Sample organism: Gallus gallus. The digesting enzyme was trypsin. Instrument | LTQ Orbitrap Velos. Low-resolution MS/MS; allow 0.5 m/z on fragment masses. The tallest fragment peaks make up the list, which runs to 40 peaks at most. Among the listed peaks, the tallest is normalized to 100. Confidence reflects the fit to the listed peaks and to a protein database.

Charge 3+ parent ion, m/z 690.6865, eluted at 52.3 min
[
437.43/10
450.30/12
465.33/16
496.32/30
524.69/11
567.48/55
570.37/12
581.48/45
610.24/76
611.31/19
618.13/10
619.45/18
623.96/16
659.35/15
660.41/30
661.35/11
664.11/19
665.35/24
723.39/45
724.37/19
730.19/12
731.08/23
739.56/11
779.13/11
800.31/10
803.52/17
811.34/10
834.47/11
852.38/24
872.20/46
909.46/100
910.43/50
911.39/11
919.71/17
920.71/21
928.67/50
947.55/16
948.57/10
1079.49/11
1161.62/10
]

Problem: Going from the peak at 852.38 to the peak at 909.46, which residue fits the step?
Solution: Taking the difference yields 57.08, in agreement with glycine (G), residue mass 57.02.

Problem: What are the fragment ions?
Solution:
mz,ion
450.30,y4
465.33,b4
496.32,b9++
524.69,b10++
581.48,b11++
610.24,y5
611.31,y5 13C
619.45,y17+++
665.35,b13-H2O++
723.39,y6
724.37,y6 13C
731.08,b14++
739.56,y14++
803.52,y15++
811.34,b15++
834.47,y7-H2O
852.38,y7
872.20,y16++
909.46,y8
910.43,y8 13C
928.67,y17++
1079.49,y10
1161.62,b11

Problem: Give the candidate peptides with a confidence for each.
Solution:
* TLIHKPDADGIGEIC[Carbamidomethyl]FAGR: 99%

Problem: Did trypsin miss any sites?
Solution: Zero.

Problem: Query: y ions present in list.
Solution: y4, y5, y6, y7, y8, y10, y14, y15, y16 and y17.

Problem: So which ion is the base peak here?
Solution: m/z 909.46 corresponds to y8, i.e. the last 8 residues (GEICFAGR), charge 1+.